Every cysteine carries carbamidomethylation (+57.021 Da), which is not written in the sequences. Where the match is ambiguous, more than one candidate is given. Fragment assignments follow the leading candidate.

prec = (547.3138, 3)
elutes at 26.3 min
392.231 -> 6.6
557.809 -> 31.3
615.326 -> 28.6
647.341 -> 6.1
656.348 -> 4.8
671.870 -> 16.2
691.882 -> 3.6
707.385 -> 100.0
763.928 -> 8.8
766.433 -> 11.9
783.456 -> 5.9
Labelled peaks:
m/z 707.385: y13^2
m/z 557.809: y10^2
m/z 615.326: y11^2
m/z 671.870: y12^2
m/z 766.433: y7-17
m/z 763.928: y14^2
m/z 392.231: y7^2
m/z 783.456: y7
Proposed sequence: LIAIDSMIPIGRGQR (0.90)
Formula: C71H126N22O20S
Error: -2.7 ppm
Share of listed intensity explained: 93%
Bonds covered: 6 of 14
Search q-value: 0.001
Protein match: ATP synthase subunit alpha, chloroplastic (atpA, P56757)
Organism: Arabidopsis thaliana
Measured neutral mass: 1638.920 Da
Peptide ends: one end was not made by the enzyme
Order not shown by the fragments: S6-I8, P9-R15

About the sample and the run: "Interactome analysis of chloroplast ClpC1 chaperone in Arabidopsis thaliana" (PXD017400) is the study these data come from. The sample under study is from Arabidopsis thaliana. The sample: material: rosette leaf, StrepTactin affinity eluate. The peptides result from digestion with trypsin. Source instrument: Q Exactive.